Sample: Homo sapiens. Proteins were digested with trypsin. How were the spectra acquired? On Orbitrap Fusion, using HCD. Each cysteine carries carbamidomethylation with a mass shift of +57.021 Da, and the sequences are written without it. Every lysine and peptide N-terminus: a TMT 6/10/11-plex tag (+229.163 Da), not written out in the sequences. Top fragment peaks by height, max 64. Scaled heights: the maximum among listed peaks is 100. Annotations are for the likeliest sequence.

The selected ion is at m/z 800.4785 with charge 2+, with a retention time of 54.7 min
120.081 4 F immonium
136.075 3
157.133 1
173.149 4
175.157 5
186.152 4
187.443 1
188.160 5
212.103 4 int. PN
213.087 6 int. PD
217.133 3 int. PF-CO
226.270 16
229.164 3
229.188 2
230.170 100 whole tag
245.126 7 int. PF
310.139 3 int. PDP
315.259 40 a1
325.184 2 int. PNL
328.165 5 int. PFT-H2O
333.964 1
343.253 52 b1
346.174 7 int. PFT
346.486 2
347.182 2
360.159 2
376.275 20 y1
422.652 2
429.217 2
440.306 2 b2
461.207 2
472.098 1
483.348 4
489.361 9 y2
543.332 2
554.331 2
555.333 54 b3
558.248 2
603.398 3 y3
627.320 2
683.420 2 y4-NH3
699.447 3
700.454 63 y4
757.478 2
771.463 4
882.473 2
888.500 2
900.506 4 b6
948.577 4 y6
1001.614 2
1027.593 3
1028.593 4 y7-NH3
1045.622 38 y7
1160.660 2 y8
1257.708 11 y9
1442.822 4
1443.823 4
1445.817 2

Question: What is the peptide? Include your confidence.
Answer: LPDPFTPNLK
Confidence: near certain, 99%

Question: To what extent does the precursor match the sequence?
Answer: The m/z calculates to 800.4792, so the error is -0.8 ppm.

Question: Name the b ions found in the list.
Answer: b1, b2, b3 and b6.

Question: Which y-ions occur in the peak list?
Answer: y1, y2, y3, y4, y6, y7, y8 and y9.